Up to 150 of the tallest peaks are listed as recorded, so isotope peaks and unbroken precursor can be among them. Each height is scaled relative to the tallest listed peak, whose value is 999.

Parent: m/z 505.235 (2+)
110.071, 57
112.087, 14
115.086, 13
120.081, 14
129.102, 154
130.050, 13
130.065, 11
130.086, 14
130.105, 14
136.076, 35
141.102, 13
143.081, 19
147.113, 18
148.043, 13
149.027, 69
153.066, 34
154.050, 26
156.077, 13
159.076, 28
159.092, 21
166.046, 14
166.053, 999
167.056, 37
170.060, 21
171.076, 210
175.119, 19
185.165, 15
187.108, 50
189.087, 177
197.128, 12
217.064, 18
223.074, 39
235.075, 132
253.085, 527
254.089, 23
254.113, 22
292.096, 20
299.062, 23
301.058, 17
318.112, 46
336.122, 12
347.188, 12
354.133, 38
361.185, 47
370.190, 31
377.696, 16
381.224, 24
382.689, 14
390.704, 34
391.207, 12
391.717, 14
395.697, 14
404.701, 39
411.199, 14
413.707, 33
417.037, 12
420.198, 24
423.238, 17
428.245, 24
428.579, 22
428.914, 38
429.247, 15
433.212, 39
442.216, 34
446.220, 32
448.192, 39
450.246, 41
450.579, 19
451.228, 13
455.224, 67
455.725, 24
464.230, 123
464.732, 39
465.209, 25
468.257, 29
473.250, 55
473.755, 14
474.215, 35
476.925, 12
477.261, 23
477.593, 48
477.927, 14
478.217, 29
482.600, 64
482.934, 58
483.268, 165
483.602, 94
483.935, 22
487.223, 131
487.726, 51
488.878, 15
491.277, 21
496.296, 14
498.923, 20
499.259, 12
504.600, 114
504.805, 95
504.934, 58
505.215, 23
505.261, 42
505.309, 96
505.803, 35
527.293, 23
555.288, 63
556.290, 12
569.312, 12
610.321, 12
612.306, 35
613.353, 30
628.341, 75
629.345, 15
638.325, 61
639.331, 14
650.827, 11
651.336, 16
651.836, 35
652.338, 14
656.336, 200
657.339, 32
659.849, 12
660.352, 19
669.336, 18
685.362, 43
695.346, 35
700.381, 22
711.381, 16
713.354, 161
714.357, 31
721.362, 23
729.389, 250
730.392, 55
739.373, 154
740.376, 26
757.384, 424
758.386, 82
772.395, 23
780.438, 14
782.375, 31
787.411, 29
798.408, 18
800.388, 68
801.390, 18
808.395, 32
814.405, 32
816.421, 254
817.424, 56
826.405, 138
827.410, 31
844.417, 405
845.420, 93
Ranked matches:
1. (-17.03)-QIRSSTTSM(+15.99) 99%
Modifications: cyclisation to pyroglutamate on the N-terminus and oxidation on M9; Formula: C39H68N12O17S; Monoisotopic mass: 1008.4546 Da; Intensity explained: 54%; Backbone bonds with an ion: 6 of 8; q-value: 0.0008; Source protein: 26S proteasome non-ATPase regulatory subunit 2 (PSMD2, Q13200); Residues the ladder does not order: Q1-R3
Explained peaks: 166.05 (y1), 253.09 (y2), 354.13 (y3), 381.22 (b3), 468.26 (b4), 555.29 (b5), 656.34 (b6), 757.38 (b7), 844.42 (b8), 148.04 (y1-18), 189.09 (y2-64), 235.08 (y2-18), 336.12 (y3-18), 478.22 (y5-64), 450.25 (b4-18), 451.23 (b4-17), 638.33 (b6-18), 739.37 (b7-18), 370.19 (b7-18(2+)), 826.41 (b8-18), 413.71 (b8-18(2+)), 197.13 (a2), 527.29 (a5), 628.34 (a6), 729.39 (a7), 816.42 (a8), 112.09 (imm(R-17)), 167.06 (y1 M+1), 254.09 (y2 M+1), 556.29 (b5 M+1), 629.35 (a6 M+1), 639.33 (b6-18 M+1), 657.34 (b6 M+1), 730.39 (a7 M+1), 740.38 (b7-18 M+1), 758.39 (b7 M+1), 817.42 (a8 M+1), 827.41 (b8-18 M+1), 845.42 (b8 M+1)

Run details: Sample organism: Homo sapiens. Sample conditions: strain: LP-1; material: cell line MHC class I immunopeptides; extract: 35% acetonitrile C18 elution. These peptides were analyzed without prior protease digestion. The instrument in this experiment was Q Exactive; ions were fragmented by HCD.